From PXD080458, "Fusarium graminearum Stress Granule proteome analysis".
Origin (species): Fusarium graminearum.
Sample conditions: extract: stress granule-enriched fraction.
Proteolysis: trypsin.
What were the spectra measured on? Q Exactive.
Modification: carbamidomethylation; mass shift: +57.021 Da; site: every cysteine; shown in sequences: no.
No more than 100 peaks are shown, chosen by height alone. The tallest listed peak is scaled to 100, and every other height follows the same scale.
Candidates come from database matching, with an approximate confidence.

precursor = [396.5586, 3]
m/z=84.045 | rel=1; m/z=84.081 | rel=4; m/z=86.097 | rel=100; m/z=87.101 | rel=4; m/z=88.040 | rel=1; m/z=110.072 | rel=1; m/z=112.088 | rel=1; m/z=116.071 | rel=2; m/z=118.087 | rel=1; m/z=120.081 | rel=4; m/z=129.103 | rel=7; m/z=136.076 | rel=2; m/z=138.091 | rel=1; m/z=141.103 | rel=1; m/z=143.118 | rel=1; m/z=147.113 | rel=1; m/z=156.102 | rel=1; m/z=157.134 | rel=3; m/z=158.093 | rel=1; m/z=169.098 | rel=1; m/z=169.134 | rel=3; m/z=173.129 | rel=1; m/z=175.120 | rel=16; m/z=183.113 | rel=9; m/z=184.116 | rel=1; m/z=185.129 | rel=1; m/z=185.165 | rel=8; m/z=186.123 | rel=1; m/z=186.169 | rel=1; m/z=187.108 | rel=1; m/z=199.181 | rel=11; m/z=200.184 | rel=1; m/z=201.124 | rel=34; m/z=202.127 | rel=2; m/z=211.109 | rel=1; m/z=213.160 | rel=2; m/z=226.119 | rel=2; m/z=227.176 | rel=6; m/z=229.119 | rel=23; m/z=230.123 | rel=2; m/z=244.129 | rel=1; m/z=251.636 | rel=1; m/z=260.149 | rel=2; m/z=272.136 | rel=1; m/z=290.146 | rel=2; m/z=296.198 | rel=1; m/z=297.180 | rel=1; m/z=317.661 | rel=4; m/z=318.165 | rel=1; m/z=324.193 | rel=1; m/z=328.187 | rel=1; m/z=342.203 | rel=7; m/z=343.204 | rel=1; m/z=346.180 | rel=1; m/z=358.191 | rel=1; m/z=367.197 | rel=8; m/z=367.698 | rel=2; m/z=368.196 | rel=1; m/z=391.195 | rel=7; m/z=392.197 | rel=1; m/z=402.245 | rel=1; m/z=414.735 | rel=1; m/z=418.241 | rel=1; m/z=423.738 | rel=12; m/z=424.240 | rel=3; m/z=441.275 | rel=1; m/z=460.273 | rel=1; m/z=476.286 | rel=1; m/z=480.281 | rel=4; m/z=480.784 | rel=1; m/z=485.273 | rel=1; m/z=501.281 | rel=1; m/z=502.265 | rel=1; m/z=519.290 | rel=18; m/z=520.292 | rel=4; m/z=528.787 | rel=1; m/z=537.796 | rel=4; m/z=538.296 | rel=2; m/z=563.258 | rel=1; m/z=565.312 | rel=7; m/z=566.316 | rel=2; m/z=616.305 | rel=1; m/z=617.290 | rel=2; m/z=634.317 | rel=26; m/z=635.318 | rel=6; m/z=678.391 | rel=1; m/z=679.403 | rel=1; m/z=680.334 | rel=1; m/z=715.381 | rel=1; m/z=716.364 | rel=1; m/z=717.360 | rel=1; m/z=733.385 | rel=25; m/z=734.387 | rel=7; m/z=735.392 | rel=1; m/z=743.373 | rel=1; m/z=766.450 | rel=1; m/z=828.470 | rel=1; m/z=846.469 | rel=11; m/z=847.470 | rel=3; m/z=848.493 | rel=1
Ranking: {"LDLLVDKTDR": "99%"}
Molecular formula: C51H90N14O18; Monoisotopic mass: 1186.6558 Da; Precursor error: -1.5 ppm; Observed mass: 1186.654 Da; Residues the ladder does not order: none
Annotated peaks:
  84.081 imm K-NH3
  86.097 imm L/I
  87.101 imm L/I iso1
  88.040 imm D
  112.088 imm R-NH3
  158.093 y1-NH3
  175.120 y1
  185.165 int. LV-CO
  186.169 int. LV-CO iso1
  199.181 int. LL-CO
  200.184 int. LL-CO iso1
  201.124 a2
  202.127 a2 iso1
  211.109 b2-H2O
  213.160 int. LV
  227.176 int. LL
  229.119 b2
  230.123 b2 iso1
  244.129 int. DK
  251.636 y4-NH3++
  260.149 y4++
  272.136 y2-H2O
  290.146 y2
  317.661 y5++
  318.165 y5++ iso1
  324.193 b3-H2O
  328.187 int. LVD
  342.203 b3
  343.204 b3 iso1
  358.191 y6-H2O++
  367.197 y6++
  367.698 y6++ iso1
  368.196 y6++ iso2
  391.195 y3
  392.197 y3 iso1
  414.735 y7-H2O++
  423.738 y7++
  424.240 y7++ iso1
  441.275 int. DLLV
  480.281 y8++
  480.784 y8++ iso1
  501.281 y4-H2O
  502.265 y4-NH3
  519.290 y4
  520.292 y4 iso1
  528.787 y9-H2O++
  537.796 y9++
  538.296 y9++ iso1
  616.305 y5-H2O
  617.290 y5-NH3
  634.317 y5
  635.318 y5 iso1
  715.381 y6-H2O
  716.364 y6-NH3
  733.385 y6
  734.387 y6 iso1
  735.392 y6 iso2
  846.469 y7
  847.470 y7 iso1